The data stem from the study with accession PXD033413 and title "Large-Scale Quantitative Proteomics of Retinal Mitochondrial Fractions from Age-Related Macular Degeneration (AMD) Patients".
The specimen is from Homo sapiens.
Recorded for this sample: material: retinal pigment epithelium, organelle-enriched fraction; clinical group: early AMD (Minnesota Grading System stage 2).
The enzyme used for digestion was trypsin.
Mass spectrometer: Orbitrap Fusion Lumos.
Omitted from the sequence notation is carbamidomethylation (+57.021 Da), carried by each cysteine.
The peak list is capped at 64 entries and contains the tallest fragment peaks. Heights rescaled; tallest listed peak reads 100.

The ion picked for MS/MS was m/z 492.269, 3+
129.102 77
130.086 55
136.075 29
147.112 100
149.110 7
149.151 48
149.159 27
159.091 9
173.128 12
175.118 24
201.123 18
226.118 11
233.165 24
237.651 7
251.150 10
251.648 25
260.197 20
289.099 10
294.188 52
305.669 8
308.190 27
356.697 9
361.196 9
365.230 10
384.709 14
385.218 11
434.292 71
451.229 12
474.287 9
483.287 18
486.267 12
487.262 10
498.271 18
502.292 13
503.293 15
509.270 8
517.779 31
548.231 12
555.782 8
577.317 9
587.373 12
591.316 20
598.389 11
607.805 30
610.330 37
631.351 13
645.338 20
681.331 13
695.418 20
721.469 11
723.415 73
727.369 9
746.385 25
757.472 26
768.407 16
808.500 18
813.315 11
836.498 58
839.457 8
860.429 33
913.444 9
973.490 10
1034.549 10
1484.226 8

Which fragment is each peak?
147.11 y1, 129.10 y1-H2O, 130.09 y1-NH3, 860.43 y7, 517.78 b9++, 308.19 b5++, 251.65 b4++, 746.39 y6, 591.32 b10++, 645.34 y5, 498.27 y4, 502.29 b4, 486.27 precursor-H2O+++, 487.26 y8++, 1034.55 b9, 365.23 b3, 356.70 b6-NH3++, 555.78 y9++, 509.27 b9-NH3++

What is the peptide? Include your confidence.
- HKVHLNTFGFFK (firm)

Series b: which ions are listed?
b3, b4, b5, b9 and b10.